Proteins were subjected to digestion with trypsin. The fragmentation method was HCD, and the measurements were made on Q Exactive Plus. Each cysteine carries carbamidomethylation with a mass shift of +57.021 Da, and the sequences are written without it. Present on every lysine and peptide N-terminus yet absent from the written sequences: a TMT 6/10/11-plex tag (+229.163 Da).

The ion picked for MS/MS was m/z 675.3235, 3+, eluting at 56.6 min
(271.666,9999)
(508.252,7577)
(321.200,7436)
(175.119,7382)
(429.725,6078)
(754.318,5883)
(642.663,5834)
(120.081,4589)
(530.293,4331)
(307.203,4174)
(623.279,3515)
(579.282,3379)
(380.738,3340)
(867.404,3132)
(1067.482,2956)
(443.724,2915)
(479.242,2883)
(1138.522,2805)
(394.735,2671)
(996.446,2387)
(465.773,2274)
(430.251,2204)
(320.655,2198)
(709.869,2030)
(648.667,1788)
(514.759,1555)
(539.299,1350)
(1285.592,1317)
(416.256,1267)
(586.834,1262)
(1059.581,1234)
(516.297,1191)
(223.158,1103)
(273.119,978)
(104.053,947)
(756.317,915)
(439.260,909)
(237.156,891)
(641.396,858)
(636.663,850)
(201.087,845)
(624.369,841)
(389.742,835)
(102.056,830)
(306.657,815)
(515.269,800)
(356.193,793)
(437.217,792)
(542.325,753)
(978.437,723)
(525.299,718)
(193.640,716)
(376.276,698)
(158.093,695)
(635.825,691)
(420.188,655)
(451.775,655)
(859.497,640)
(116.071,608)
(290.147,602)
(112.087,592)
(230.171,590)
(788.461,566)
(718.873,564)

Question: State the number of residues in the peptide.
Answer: Peptide length = 15 residues.

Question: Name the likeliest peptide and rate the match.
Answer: RSS[Phospho]VFAAEIMDAFDR [95%]; or RS[Phospho]SVFAAEIMDAFDR [5%]
Too few site-determining ions to place the modification firmly.

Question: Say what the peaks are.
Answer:
  175.119 y1
  290.147 y2
  437.217 y3
  508.252 y4
  623.279 y5
  754.318 y6
  867.404 y7
  996.446 y8
  1067.482 y9
  1138.522 y10
  1285.592 y11
  193.640 b1 2+
  237.156 b2 2+
  320.655 b3 2+
  443.724 b5 2+
  479.242 b6 2+
  514.759 b7 2+
  579.282 b8 2+
  635.825 b9 2+
  158.093 y1-NH3
  273.119 y2-NH3
  420.188 y3-NH3
  978.437 y8-H2O
  542.325 b3-H3PO4
  271.666 b3-H3PO4 2+
  641.396 b4-H3PO4
  321.200 b4-H3PO4 2+
  788.461 b5-H3PO4
  394.735 b5-H3PO4 2+
  859.497 b6-H3PO4
  430.251 b6-H3PO4 2+
  465.773 b7-H3PO4 2+
  1059.581 b8-H3PO4
  530.293 b8-H3PO4 2+
  586.834 b9-H3PO4 2+
  709.869 b11-H3PO4 2+
  642.663 precursor-H3PO4 3+
  201.087 int. AE
  102.056 immonium E
  104.053 immonium M
  112.087 immonium R-NH3
  120.081 immonium F
  230.171 cleaved tag

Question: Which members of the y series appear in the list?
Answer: y1, y2, y3, y4, y5, y6, y7, y8, y9, y10 and y11.

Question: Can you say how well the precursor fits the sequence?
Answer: We calculate m/z 675.3218, so the error is +2.4 ppm.

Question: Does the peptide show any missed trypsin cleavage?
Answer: 1 skipped, after R1.